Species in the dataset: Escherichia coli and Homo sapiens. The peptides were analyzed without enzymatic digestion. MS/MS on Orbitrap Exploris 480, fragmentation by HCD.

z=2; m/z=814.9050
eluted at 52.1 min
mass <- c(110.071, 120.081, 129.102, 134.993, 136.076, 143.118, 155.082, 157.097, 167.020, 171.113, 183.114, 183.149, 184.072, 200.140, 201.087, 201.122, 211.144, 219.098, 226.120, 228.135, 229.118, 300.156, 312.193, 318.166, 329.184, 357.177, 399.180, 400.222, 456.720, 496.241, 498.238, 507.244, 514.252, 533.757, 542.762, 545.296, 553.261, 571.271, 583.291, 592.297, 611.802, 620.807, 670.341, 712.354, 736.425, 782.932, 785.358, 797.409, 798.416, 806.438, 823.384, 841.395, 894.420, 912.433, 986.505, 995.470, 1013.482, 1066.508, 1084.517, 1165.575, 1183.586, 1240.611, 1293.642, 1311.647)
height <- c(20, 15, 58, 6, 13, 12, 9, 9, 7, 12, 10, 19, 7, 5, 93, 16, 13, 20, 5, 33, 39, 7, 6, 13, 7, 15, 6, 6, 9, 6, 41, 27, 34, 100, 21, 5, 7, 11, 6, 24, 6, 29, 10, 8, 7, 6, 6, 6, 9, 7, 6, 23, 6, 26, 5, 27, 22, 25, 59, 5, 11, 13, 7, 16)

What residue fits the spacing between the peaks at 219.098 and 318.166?
The separation is 99.068, consistent with valine (V) at residue mass 99.068.

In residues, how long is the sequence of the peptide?
Number of residues: 17.

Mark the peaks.
219.10 is y2, 318.17 is y3, 545.30 is y6, 211.14 is b2, 312.19 is b3, 514.25 is b5, 712.35 is b7, 841.40 is b8, 912.43 is b9, 1013.48 is b10, 1084.52 is b11, 1183.59 is b12, 1240.61 is b13, 1311.65 is b14, 201.09 is y2-H2O, 300.16 is y3-H2O, 496.24 is b5-H2O, 823.38 is b8-H2O, 894.42 is b9-H2O, 995.47 is b10-H2O, 1066.51 is b11-H2O, 1165.58 is b12-H2O, 1293.64 is b14-H2O, 183.15 is a2, 129.10 is internal VG-CO, 143.12 is internal AV-CO, 157.10 is internal VG, 171.11 is internal AV, 201.12 is internal VE-CO, 228.14 is internal AVG, 229.12 is internal VE, 329.18 is internal TAVG, 357.18 is internal GAVE, 571.27 is internal PTEATA

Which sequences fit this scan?
PITSDPTEATAVGAVEA
Est. probability: 99%

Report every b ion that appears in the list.
b2, b3, b5, b7, b8, b9, b10, b11, b12, b13 and b14.

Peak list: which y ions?
y2, y3 and y6.

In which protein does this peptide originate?
Pyruvate kinase PKM (PKM, P14618, Homo sapiens), residues 403 to 419.